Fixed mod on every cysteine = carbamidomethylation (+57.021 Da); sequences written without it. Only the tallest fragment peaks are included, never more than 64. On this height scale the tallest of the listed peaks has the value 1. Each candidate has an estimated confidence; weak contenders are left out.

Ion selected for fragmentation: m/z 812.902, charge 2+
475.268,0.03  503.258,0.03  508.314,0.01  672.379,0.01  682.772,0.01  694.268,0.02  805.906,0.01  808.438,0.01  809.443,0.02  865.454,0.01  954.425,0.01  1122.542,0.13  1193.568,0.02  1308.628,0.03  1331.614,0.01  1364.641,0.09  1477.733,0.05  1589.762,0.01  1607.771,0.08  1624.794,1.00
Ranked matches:
- FLGNAPCGHYK[hydroxyisobutyryl]FK (90%)
PTMs: hydroxyisobutyrylation on K11
Monoisotopic mass: 1623.7868 Da
Matched intensity: 87%
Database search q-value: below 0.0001
Protein match: Large ribosomal subunit protein mL46 (Mrpl46, Q9EQI8)
Species: Mus musculus
Neutral mass: 1623.789 Da
Labelled peaks:
mz,ion
1624.794,precursor
1122.542,y8
1364.641,y11
1477.733,y12
475.268,a5
503.258,b5
1193.568,y9
954.425,b9
508.314,y3
865.454,y6
1331.614,b11
808.438,y5

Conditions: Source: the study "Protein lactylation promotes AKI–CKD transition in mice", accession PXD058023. Organism of origin: Mus musculus. The sample: material: kidney. Proteolysis was carried out with trypsin. Acquisition instrument: timsTOF Pro. Where isotope peaks gave a fragment's charge, it was converted to its singly charged m/z.